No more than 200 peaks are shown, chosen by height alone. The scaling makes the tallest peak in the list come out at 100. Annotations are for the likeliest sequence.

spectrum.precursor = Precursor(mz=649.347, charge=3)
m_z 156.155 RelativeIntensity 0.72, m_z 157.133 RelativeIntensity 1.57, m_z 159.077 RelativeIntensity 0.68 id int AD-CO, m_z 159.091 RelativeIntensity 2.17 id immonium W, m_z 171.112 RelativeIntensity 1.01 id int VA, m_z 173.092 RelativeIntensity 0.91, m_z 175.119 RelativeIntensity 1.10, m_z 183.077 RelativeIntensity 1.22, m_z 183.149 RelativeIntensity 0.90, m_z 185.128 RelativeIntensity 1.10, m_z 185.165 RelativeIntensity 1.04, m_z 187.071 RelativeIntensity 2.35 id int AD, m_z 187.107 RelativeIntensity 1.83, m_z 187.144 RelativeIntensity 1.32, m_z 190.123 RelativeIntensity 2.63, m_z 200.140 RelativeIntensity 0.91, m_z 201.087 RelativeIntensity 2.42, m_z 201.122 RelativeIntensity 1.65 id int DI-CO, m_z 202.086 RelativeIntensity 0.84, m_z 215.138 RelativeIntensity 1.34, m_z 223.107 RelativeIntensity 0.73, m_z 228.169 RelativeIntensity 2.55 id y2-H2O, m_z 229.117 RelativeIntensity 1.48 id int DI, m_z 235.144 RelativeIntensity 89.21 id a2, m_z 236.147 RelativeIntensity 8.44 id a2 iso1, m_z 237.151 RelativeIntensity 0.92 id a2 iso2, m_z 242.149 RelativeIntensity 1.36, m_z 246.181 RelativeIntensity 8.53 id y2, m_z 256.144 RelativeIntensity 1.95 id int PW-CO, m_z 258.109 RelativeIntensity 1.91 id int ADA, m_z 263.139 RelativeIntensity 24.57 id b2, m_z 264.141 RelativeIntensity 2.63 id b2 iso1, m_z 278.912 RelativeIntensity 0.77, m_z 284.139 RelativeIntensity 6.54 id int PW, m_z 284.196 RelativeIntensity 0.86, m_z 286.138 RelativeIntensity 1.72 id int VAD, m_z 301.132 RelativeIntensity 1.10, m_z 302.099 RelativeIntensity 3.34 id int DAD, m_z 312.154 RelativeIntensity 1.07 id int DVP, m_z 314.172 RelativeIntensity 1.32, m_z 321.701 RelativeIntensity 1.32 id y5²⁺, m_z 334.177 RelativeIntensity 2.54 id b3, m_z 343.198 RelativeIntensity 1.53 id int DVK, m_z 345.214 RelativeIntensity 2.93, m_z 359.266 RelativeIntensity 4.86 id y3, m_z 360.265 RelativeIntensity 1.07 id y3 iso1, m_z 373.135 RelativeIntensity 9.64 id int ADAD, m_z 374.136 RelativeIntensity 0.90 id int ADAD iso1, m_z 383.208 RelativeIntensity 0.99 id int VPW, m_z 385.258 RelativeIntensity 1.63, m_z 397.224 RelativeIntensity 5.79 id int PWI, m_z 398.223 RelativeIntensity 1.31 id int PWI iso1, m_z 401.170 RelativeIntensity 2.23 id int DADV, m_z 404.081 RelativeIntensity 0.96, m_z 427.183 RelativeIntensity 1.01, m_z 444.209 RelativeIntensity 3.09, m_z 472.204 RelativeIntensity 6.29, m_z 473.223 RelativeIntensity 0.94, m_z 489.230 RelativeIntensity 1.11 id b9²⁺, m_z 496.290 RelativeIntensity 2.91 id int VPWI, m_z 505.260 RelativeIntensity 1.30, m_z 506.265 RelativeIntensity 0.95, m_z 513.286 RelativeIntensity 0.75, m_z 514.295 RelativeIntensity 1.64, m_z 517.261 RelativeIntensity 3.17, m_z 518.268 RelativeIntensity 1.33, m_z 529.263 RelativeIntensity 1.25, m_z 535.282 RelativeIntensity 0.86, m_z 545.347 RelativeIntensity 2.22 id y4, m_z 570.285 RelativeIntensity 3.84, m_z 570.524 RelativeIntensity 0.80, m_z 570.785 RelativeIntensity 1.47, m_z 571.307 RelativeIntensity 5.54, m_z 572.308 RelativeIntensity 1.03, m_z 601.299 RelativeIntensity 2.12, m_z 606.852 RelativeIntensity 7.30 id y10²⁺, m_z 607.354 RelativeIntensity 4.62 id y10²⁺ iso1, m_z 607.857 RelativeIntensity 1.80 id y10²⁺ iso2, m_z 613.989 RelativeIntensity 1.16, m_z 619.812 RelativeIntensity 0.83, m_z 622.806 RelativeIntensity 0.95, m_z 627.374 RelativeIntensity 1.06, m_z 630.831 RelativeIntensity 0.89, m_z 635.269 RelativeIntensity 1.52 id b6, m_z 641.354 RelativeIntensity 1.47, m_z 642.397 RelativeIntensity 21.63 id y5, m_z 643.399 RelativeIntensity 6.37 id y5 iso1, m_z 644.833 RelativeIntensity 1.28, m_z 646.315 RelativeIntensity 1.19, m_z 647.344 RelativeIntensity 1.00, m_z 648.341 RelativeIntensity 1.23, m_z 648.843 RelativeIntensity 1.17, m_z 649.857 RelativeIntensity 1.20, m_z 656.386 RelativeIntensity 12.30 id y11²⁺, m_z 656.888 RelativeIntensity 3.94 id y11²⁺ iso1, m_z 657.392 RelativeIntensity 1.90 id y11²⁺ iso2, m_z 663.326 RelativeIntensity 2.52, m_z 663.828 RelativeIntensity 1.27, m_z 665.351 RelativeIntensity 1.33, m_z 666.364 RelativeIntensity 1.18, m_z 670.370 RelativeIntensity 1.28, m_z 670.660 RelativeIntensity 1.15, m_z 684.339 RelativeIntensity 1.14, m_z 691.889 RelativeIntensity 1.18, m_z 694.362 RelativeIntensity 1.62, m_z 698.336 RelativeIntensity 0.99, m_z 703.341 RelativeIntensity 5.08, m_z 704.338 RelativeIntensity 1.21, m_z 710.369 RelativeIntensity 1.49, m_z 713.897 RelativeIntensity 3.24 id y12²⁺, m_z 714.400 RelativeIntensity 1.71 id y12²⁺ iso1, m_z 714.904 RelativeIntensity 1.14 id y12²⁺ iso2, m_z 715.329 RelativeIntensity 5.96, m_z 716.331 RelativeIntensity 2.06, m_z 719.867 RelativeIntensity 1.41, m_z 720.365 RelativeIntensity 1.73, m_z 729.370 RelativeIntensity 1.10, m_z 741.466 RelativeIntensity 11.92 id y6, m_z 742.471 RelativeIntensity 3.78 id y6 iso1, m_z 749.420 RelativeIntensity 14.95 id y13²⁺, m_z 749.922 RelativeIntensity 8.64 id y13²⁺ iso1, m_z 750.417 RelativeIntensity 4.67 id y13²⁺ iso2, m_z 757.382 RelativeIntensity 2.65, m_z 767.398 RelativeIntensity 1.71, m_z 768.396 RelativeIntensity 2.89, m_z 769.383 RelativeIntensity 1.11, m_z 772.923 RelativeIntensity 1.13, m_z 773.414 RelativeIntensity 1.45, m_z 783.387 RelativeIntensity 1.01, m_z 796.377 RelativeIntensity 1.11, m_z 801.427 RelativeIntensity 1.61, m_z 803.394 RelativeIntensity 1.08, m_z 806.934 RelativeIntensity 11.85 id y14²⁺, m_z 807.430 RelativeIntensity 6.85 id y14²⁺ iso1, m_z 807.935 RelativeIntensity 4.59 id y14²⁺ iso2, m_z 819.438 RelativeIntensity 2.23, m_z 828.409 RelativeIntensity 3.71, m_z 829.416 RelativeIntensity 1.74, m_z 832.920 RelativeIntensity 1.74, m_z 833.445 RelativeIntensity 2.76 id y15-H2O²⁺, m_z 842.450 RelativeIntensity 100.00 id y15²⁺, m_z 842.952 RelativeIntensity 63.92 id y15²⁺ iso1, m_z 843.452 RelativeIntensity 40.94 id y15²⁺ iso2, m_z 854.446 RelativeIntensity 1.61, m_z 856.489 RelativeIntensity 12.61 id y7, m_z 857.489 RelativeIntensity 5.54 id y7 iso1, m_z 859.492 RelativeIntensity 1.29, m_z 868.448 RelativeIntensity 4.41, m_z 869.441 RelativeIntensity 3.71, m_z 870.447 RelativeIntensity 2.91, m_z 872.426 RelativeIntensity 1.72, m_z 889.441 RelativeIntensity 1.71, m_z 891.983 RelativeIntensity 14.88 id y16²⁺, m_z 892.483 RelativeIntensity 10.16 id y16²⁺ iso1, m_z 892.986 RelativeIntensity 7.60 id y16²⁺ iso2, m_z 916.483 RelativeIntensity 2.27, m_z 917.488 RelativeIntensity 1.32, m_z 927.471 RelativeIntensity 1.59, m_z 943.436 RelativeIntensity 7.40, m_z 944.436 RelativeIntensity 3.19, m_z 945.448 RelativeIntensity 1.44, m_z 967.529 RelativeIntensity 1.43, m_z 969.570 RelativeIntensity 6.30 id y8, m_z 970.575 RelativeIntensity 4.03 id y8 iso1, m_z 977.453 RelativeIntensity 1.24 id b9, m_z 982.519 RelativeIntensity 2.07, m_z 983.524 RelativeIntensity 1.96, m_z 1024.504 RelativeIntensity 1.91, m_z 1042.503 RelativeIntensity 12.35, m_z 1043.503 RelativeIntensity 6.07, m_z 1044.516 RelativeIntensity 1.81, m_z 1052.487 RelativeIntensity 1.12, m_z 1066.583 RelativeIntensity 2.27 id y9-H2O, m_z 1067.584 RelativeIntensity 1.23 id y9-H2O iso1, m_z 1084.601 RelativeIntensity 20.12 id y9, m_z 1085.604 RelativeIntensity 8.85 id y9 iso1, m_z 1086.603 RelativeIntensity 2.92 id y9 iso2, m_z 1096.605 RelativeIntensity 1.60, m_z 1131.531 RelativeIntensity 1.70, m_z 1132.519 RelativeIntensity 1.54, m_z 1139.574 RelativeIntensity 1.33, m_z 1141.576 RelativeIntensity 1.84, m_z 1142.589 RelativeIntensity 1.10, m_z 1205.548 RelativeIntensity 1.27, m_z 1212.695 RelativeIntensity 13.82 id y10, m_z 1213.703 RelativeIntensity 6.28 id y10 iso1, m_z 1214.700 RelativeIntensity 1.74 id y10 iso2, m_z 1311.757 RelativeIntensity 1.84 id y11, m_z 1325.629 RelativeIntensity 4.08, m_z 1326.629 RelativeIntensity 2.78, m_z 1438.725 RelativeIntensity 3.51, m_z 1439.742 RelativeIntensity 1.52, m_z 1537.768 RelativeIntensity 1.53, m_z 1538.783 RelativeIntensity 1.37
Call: YVADADVKDIDVPWIVK (very strong, 99%)
Modified residues: none | Elemental formula: C91H140N20O27 | Monoisotopic mass: 1945.0197 Da | Intensity explained: 74% | Bond coverage: 15 of 16 | Species: Enterocloster hominis | Neutral mass: 1945.019 Da | Order not fixed by the main ion series: V16-K17

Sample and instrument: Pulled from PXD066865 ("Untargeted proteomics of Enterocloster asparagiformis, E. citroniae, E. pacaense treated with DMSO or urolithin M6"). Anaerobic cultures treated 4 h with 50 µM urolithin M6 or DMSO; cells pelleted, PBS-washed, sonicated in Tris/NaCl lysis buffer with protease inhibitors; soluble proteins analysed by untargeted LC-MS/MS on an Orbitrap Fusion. Sample conditions: material: cell lysate; treatment: vehicle (DMSO); time: 4 h. Protein cleavage by trypsin. MS used: Orbitrap Fusion.